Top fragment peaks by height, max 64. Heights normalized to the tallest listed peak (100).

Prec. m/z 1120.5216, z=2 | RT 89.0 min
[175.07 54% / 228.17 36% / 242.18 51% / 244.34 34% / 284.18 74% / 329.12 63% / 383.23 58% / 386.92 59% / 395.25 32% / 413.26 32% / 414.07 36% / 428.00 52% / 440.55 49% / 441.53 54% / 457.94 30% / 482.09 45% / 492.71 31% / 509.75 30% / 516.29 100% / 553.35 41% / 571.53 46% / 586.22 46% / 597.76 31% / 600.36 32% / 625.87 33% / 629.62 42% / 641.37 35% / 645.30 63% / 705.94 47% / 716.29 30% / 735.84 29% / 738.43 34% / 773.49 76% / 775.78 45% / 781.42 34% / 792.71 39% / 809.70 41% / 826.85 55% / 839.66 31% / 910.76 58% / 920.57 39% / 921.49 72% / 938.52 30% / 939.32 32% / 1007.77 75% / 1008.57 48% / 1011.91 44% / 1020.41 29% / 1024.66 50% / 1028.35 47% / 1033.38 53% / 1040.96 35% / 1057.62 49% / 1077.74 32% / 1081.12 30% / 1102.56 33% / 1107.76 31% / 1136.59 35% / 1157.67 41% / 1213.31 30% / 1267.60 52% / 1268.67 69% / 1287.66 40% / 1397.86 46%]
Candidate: LSTLENDAEMESFGAELIDR - confident
PTMs: none | Calculated monoisotopic mass: 2239.0314 Da | Precursor mass error: -1.2 ppm | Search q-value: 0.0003 | From protein: Transcription-repair-coupling factor (mfd, A0AAX3WE50)
Assignments:
* 175.07 = y1
* 516.29 = y4
* 645.30 = y5
* 716.29 = y6
* 920.57 = y8
* 1136.59 = y10
* 1267.60 = y11
* 1020.41 = y18^2
* 284.18 = b3-H2O
* 773.49 = y7 or b7

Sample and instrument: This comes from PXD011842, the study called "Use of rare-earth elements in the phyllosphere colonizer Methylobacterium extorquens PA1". Sample species: Methylorubrum extorquens PA1. Sample details: strain: PA1; material: bacterial cells. Proteolytic enzyme: trypsin. Instrument used: Orbitrap Fusion. Fragmentation used: HCD. Fragment m/z values are accurate only to about 0.5.